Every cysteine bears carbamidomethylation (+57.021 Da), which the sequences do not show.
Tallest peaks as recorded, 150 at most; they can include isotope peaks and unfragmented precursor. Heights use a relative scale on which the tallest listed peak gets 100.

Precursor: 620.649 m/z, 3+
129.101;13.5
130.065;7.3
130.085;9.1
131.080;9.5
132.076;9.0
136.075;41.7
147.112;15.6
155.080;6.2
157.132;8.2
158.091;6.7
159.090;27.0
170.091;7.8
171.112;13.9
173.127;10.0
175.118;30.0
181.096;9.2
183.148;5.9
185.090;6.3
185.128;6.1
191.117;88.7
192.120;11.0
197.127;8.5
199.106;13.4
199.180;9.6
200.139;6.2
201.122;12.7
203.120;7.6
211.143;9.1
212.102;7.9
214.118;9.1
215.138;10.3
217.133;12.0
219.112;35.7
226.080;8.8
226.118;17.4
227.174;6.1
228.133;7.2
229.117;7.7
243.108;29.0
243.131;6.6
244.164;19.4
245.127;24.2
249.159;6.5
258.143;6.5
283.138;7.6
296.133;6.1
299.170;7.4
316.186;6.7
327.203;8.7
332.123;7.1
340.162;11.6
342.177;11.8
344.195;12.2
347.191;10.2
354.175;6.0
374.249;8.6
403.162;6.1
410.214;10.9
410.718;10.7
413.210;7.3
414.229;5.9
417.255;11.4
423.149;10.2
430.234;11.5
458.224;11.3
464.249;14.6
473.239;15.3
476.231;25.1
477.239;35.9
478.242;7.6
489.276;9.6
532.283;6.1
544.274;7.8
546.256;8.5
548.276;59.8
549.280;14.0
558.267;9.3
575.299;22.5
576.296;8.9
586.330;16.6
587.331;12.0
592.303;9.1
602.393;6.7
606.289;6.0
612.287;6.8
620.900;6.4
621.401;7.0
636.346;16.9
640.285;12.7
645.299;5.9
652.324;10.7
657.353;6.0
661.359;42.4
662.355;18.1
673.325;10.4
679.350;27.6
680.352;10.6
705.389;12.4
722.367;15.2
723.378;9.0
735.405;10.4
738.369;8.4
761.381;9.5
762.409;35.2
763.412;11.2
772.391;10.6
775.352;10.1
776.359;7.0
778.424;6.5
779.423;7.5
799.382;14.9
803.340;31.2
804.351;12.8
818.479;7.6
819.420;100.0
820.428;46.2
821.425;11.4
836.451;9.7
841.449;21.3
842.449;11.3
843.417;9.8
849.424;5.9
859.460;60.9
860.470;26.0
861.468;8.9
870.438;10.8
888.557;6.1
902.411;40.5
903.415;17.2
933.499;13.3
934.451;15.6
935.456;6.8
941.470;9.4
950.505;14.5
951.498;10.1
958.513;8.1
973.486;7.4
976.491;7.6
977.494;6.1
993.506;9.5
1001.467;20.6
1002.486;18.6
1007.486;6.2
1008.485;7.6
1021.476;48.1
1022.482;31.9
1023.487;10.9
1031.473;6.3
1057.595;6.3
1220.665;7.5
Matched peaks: 175.118 (y1 +R), 477.239 (y4 +SQS), 548.276 (y5 +A), 661.359 (y6 +L), 762.409 (y7 +T), 859.460 (y8 +P), 430.234 (y8++), 1057.595 (y10 +VV), 1220.665 (y11 +Y), 640.285 (b6), 803.340 (b7 +Y), 902.411 (b8 +V), 1001.467 (b9 +V), 843.417 (b16++), 158.091 (y1-NH3), 245.127 (y2-NH3), 841.449 (y8-H2O), 131.080 (a2), 612.287 (a6), 775.352 (a7), 973.486 (a9), 296.133 (int GTH), 136.075 (imm Y), 159.090 (imm W), 478.242 (y4 13C), 549.280 (y5 13C), 763.412 (y7 13C), 776.359 (a7 13C), 842.449 (y8-H2O 13C), 860.470 (y8 13C), 861.468 (y8 13C2), 903.415 (b8 13C)
Putative peptide: SAWGTHYVVPTLASQSR
Probability: 0.99
Also possible: none
Modifications: none
Intensity explained: 31%
Cleavages seen: 9 of 16
Protein: IgGFc-binding protein (FCGBP, Q9Y6R7)
Protein's organism: Homo sapiens
Precursor neutral mass: 1858.925 Da

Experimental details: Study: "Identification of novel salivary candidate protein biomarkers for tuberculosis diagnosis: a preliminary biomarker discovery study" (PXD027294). Source species: Homo sapiens. The sample: material: saliva. Cleaved with trypsin. Tandem mass spectra were obtained on Q Exactive by means of HCD fragmentation.